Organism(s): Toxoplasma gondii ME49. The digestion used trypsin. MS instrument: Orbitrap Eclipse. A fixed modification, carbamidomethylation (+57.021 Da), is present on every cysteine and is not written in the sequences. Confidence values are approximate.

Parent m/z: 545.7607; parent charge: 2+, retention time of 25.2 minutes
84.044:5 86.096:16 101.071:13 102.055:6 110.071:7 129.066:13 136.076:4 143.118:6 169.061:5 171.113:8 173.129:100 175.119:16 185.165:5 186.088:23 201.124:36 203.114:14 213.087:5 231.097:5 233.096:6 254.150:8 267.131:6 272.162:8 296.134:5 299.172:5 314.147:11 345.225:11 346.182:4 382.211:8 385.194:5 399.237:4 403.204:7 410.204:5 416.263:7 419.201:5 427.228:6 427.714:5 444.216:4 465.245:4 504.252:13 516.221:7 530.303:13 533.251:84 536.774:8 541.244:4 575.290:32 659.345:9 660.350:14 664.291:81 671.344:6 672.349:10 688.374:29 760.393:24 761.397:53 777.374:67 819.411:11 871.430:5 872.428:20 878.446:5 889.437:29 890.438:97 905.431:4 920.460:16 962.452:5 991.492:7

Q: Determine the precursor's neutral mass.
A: (m/z − 1.00728) × 2 = 1089.507 Da.

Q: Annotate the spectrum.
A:
- y1+ +R, 175.119
- y4+ +PTC, 533.251
- y5+ +M, 664.291
- y6+ +I, 777.374
- y7+ +Q, 905.431
- y8+ +G, 962.452
- b2+ +GA, 129.066
- b3+ +G, 186.088
- b4+ +Q, 314.147
- b5+ +I, 427.228
- y4-NH3+, 516.221
- y7-H2O++, 444.216
- b4-H2O+, 296.134
- b5-NH3+, 410.204
- b6-NH3+, 541.244
- a2+, 101.071
- a5+, 399.237
- int GQI, 299.172
- imm(Q-NH3), 84.044
- imm(L/I), 86.096

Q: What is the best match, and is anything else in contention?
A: GAGQIMPTCR, probability 0.99

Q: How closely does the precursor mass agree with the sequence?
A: Computed m/z 545.7602, giving +0.8 ppm error.

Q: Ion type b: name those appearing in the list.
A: b2, b3, b4 and b5.